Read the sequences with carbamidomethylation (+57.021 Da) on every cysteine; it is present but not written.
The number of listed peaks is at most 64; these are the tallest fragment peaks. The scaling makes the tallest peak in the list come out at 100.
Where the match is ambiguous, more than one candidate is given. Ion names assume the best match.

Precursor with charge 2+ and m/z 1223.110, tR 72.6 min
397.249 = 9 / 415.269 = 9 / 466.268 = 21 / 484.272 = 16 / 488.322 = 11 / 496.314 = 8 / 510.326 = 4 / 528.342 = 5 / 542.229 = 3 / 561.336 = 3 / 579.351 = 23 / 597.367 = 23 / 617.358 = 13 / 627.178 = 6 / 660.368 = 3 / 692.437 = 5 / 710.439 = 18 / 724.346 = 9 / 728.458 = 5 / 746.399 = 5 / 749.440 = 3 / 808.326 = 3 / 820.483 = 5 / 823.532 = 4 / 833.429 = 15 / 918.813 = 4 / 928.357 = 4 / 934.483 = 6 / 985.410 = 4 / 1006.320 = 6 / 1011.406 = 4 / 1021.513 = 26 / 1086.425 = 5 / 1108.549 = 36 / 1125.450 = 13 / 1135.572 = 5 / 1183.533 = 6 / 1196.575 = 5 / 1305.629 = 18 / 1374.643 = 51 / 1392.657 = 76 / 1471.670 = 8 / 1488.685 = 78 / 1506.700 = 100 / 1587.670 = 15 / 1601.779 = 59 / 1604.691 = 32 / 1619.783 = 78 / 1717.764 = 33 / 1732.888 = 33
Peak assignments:
  488.322 y4
  617.358 y5 +E
  746.399 y6 +E
  833.429 y7 +S
  934.483 y8 +T
  1021.513 y9 +S
  1108.549 y10 +S
  1604.691 y14
  1717.764 y15 +L
  728.458 b7
  1305.629 y12-H3PO4
  1392.657 y13-H3PO4
  1506.700 y14-H3PO4
  1587.670 y14-NH3
  1619.783 y15-H3PO4
  1732.888 y16-H3PO4
  397.249 b4-H2O
  484.272 b5-H2O
  597.367 b6-H2O
  710.439 b7-H2O
  823.532 b8-H2O
Plausible peptides:
1. SILTSLLLNSS[Phospho]QSSTSEETVLR | 85%
2. SILTSLLLNS[Phospho]SQSSTSEETVLR | 10%
Elemental formula: C99H174N27O42P
Monoisotopic mass: 2444.2047 Da
Observed mass: 2444.205 Da
Stretches of unproven order: S1-L7, N9-Q12, T19-R22

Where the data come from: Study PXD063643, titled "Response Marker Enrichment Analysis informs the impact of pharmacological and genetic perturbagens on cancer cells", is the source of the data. Sample species: Homo sapiens. Conditions of this sample: strain: P31/FUJ; material: acute myeloid leukaemia cell line cells; health: acute myeloid leukaemia; treatment: cytarabine; dose: 2 µM; time: 2 h; extract: phosphopeptide enrichment (TiO2). Digestion enzyme: trypsin. Measurements were performed with Q Exactive as the instrument.